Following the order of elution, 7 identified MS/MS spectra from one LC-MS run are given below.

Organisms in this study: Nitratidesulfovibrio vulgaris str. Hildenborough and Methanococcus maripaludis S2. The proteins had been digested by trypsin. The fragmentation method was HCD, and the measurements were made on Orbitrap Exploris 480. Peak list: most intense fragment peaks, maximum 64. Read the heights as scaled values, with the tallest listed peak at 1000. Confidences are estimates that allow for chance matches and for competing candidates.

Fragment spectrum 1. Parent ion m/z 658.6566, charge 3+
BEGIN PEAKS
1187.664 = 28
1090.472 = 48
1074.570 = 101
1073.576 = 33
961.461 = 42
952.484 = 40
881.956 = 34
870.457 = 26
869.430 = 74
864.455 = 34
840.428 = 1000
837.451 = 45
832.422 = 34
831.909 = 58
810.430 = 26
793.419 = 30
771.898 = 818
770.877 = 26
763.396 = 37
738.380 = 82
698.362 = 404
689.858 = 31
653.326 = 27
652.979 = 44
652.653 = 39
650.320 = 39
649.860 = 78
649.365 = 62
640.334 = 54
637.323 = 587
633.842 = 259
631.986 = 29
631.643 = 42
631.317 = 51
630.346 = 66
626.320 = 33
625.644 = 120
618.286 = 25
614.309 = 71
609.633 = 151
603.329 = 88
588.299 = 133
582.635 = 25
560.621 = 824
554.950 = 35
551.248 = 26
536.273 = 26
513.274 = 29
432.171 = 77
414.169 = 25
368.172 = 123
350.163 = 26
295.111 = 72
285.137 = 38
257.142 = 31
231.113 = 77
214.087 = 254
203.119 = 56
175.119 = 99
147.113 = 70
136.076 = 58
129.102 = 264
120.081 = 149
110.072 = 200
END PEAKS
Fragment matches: y14²⁺ (840.43) | y14³⁺ (560.62) | y13²⁺ (771.90) | p-CH4SO³⁺ (637.32) | y12²⁺ (698.36) | y11²⁺ (633.84) | immonium H (110.07) | y15³⁺ (609.63) | immonium F (120.08) | b3-CH4SO (368.17) | y1 (175.12) | y5 (603.33) | b2-CH4SO (231.11) | b3 (432.17) | y7 (869.43) | b2 (295.11) | y14-NH3²⁺ (831.91) | p-NH3³⁺ (652.98) | p-H2O³⁺ (652.65) | HF internal (285.14) | HF-CO internal (257.14) | y8²⁺ (513.27)
Top candidate: FM(+15.99)HFEGAIRHESPLMR 99%
Mods: oxidation on M2
Molecular formula: C87H132N26O23S2
Intensity explained: 69%

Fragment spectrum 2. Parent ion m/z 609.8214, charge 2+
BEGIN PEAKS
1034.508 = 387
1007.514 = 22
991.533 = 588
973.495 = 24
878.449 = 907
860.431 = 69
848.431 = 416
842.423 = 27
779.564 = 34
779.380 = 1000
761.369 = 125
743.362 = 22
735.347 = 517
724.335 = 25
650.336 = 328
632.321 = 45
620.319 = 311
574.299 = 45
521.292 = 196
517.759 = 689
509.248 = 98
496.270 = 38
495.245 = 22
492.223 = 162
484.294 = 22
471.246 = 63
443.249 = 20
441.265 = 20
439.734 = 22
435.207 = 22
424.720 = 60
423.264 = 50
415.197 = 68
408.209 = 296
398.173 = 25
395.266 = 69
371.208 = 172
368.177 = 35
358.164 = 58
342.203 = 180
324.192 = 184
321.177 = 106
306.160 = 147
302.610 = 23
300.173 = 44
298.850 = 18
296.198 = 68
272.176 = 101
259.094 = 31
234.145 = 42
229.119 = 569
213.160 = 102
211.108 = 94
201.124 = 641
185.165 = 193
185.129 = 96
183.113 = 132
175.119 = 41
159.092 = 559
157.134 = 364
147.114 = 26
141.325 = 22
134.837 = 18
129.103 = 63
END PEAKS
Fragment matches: y8²⁺ (517.76) | immonium W (159.09) | y6 (735.35) | y7 (848.43) | y8 (1034.51) | a2 (157.13) | y5 (620.32) | b3 (371.21) | y4 (492.22) | y2 (306.16) | y8-NH3²⁺ (509.25) | b2 (185.13) | WLD internal (415.20) | y7²⁺ (424.72) | y9²⁺ (574.30) | y1 (175.12) | y6²⁺ (368.18) | b4 (484.29) | y3 (435.21)
Top candidate: AIWLDKGEMR 99%
Mods: none
Molecular formula: C54H87N15O15S
Intensity explained: 38%

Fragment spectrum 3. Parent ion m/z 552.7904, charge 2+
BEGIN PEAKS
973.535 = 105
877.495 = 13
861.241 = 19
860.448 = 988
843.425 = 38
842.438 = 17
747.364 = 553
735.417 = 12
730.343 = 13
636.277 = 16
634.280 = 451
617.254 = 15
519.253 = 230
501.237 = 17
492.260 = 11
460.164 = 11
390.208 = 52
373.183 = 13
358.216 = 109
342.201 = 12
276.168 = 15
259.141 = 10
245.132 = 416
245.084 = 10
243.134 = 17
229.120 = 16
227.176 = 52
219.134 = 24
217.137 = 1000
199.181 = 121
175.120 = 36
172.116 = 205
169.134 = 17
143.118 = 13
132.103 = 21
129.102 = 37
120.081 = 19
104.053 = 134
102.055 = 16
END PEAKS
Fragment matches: a2 (217.14) | y7 (860.45) | y6 (747.36) | y5 (634.28) | b2 (245.13) | y4 (519.25) | immonium M (104.05) | IL-CO internal (199.18) | b3 (358.22) | y8 (973.54) | IL internal (227.18) | y3 (390.21) | y7-NH3 (843.43) | y1 (175.12) | y7-H2O (842.44) | LD internal (229.12) | immonium E (102.06) | y2 (276.17) | y5-NH3 (617.25) | y6-NH3 (730.34) | y3-NH3 (373.18) | LLD internal (342.20) | DENT internal (460.16) | y2-NH3 (259.14)
Top candidate: MILLDENTR 99%
Mods: none
Molecular formula: C46H81N13O16S
Intensity explained: 91%

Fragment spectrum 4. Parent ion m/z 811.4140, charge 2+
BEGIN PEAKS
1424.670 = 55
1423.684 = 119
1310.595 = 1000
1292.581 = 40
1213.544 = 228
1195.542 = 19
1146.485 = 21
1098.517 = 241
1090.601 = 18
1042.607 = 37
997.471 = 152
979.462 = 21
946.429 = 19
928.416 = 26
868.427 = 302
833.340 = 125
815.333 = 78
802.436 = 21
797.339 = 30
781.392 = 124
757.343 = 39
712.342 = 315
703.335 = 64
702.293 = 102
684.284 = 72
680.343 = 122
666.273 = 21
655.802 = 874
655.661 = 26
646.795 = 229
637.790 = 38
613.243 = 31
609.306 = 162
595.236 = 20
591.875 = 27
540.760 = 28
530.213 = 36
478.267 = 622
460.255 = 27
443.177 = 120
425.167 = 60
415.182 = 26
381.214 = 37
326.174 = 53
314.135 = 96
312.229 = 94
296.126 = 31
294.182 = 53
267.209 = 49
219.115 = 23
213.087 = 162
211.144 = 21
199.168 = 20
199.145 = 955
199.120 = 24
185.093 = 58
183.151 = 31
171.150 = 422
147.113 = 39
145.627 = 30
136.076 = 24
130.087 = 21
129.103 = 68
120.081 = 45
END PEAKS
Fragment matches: y12 (1310.60) | b2 (199.15) | y12²⁺ (655.80) | y4 (478.27) | a2 (171.15) | y13²⁺ (712.34) | y8 (868.43) | y10 (1098.52) | y12-H2O²⁺ (646.80) | y11 (1213.54) | y5 (609.31) | PD internal (213.09) | y9 (997.47) | y7 (781.39) | y6 (680.34) | PDTE internal (443.18) | y13 (1423.68) | PDT internal (314.14) | b3 (312.23) | y1-H2O (129.10) | y13-H2O²⁺ (703.34) | PS internal (185.09) | LPD internal (326.17) | y2 (294.18) | immonium F (120.08) | y12-H2O (1292.58) | y1 (147.11) | y3 (381.21) | PDTES internal (530.21) | PDT-H2O internal (296.13) | LP-CO internal (183.15) | y10-H2O²⁺ (540.76) | y4-H2O (460.26) | y9-H2O (979.46) | LP internal (211.14) | y1-NH3 (130.09) | y11-H2O (1195.54)
Top candidate: VVLPDTESTAMPSFK 99%
Mods: none
Molecular formula: C72H116N16O24S
Intensity explained: 87%

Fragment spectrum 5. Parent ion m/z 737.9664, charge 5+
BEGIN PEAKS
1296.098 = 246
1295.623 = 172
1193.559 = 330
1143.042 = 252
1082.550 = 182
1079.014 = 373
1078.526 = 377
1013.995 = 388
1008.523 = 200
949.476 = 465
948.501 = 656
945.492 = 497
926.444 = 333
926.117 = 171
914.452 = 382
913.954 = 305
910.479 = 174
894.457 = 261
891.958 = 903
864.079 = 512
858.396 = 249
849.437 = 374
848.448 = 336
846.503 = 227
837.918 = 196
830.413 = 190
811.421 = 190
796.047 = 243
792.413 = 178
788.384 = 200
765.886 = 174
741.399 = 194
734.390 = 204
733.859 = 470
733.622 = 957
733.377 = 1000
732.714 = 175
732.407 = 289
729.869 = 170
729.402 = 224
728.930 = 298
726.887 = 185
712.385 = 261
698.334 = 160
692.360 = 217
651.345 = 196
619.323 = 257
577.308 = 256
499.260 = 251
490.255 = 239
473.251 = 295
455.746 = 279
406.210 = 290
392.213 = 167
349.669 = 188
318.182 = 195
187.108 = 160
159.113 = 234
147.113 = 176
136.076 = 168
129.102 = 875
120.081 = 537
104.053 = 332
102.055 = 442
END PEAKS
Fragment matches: y1-H2O (129.10) | immonium F (120.08) | y23³⁺ (864.08) | y9 (945.49) | y17²⁺ (949.48) | immonium E (102.06) | y18²⁺ (1014.00) | b24³⁺ (914.45) | y19²⁺ (1078.53) | y15²⁺ (849.44) | y8 (848.45) | y25³⁺ M+1 (926.44) | immonium M (104.05) | y21²⁺ (1193.56) | y16²⁺ (913.95) | y9²⁺ (473.25) | b7²⁺ (406.21) | b8²⁺ (455.75) | b11²⁺ (577.31) | y20²⁺ (1143.04) | b9²⁺ (499.26) | y21³⁺ (796.05) | b9-H2O²⁺ (490.26) | VS-CO internal (159.11) | b13-H2O²⁺ (692.36) | b7 (811.42) | b15²⁺ (830.41) | b6²⁺ (349.67) | y13²⁺ (726.89) | y10 (1082.55) | y14²⁺ (792.41) | y1 (147.11) | b8 (910.48) | b14²⁺ (765.89) | y23²⁺ (1295.62) | y25³⁺ (926.12) | b6 (698.33) | VS internal (187.11)
Top candidate: MKAEHTLVSVGFTEEEAENMLEKHPSELSVGEK 99%
Mods: none
Molecular formula: C158H253N41O56S2
Intensity explained: 56%

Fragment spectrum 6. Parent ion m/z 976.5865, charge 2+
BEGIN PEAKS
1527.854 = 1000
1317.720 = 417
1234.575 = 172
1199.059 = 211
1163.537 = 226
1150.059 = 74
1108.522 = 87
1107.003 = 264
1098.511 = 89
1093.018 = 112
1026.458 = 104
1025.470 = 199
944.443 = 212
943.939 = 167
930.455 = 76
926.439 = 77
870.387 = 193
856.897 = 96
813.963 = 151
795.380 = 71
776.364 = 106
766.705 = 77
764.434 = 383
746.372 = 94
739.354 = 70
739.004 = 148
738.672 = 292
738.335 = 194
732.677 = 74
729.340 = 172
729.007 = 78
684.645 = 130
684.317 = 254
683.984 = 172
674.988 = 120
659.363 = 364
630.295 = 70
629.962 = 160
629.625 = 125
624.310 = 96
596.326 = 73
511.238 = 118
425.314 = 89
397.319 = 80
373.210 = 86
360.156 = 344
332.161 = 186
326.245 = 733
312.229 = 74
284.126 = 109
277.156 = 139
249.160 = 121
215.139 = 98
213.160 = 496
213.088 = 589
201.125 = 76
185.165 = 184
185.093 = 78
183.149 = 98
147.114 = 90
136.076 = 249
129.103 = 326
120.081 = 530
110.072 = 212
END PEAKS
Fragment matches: y13 (1527.85) | b3 (326.25) | immonium F (120.08) | b2 (213.16) | y11 (1317.72) | y13²⁺ (764.43) | y11²⁺ (659.36) | y1-H2O (129.10) | a2 (185.17) | y14²⁺ (813.96) | y2-NH3 (277.16) | y1 (147.11) | b4 (425.31) | a4 (397.32) | VLV internal (312.23)
Top candidate: IVLVPIPNETARLEIFK 90%
Mods: none
Molecular formula: C92H154N22O24
Intensity explained: 41%

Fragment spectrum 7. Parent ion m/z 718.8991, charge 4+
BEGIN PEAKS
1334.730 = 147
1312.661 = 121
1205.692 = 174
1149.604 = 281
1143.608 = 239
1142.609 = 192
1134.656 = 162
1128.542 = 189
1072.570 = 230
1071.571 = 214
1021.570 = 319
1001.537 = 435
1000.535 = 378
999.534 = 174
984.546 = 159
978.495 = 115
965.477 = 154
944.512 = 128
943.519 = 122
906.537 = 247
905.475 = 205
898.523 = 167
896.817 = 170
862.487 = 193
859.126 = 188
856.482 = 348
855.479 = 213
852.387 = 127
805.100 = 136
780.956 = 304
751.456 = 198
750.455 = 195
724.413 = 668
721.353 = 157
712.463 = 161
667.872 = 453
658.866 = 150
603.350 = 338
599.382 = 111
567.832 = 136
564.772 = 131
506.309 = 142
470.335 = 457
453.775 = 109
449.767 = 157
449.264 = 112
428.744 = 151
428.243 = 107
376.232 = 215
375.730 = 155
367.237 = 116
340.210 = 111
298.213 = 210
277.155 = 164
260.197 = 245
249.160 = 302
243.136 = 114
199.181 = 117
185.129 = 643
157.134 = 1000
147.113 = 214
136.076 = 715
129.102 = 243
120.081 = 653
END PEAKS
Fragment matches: a2 (157.13) | immonium Y (136.08) | y13²⁺ (724.41) | immonium F (120.08) | b2 (185.13) | y4 (470.34) | y12²⁺ (667.87) | y11²⁺ (603.35) | y9 (1021.57) | y14²⁺ (780.96) | LY-CO internal (249.16) | b10 (1149.60) | y8 (906.54) | y2 (260.20) | y1-H2O (129.10) | y1 (147.11) | b3 (298.21) | b8 (905.48) | y15²⁺ (862.49) | y22³⁺ (859.13) | y11 (1205.69) | y23³⁺ (896.82) | LY internal (277.16) | y10 (1134.66) | y6 (712.46) | y17²⁺ (984.55) | y12-H2O²⁺ (658.87) | y12 (1334.73) | y10²⁺ (567.83) | b11 (1312.66) | LE internal (243.14) | y5 (599.38) | y8²⁺ (453.78)
Top candidate: AILYNSKDPFYILEALDGHLEPILK 99%
Mods: none
Molecular formula: C136H210N30O38
Intensity explained: 63%